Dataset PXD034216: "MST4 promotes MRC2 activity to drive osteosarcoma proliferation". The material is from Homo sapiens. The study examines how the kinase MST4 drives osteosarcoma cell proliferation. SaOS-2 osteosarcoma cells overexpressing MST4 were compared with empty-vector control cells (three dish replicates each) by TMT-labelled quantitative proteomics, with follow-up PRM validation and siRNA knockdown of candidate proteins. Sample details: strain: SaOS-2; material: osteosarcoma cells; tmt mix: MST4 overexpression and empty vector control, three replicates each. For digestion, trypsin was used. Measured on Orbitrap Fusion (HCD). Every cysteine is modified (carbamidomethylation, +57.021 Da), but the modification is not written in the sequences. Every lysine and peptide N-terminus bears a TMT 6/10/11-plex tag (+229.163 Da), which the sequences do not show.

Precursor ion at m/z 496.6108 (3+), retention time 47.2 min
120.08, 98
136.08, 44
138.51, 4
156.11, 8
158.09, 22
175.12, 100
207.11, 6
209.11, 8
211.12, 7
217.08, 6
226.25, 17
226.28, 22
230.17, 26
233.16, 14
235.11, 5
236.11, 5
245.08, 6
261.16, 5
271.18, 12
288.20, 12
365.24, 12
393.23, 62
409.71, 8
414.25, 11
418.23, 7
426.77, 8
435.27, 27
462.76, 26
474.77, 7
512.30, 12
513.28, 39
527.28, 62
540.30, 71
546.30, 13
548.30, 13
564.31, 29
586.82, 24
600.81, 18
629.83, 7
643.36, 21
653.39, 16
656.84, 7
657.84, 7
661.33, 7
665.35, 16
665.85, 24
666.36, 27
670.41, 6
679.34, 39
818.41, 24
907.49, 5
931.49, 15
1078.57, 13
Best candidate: YFIRDEFLR [99%]
Modifications: only the fixed ones
Chemical formula: C68[13C]4H107N16[15N]O17
Precursor error: -2.0 ppm
Backbone bonds with an ion: 8 of 8
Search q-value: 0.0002
Protein match: Guanine nucleotide-binding protein G(s) subunit alpha isoforms short (GNAS, P63092)
Taxon: Homo sapiens
Neutral mass: 1486.811 Da
Residues whose order the peaks leave open: none
Ion assignments: 120.08 = F immonium, 136.08 = Y immonium, 158.09 = y1-NH3, 175.12 = y1, 217.08 = int. DE-CO, 230.17 = whole tag, 233.16 = int. FI-CO, 245.08 = int. DE, 261.16 = int. FI, 271.18 = y2-NH3, 288.20 = y2, 365.24 = a1, 393.23 = b1, 409.71 = y6-NH3^2, 435.27 = y3, 462.76 = b5^2, 474.77 = y7^2, 512.30 = a2, 527.28 = b6^2, 540.30 = b2, 546.30 = y4-H2O, 548.30 = y8^2, 564.31 = y4, 600.81 = b7^2, 653.39 = b3, 661.33 = y5-H2O, 679.34 = y5, 818.41 = y6-NH3, 907.49 = b5-NH3, 931.49 = y7-NH3, 1078.57 = y8-NH3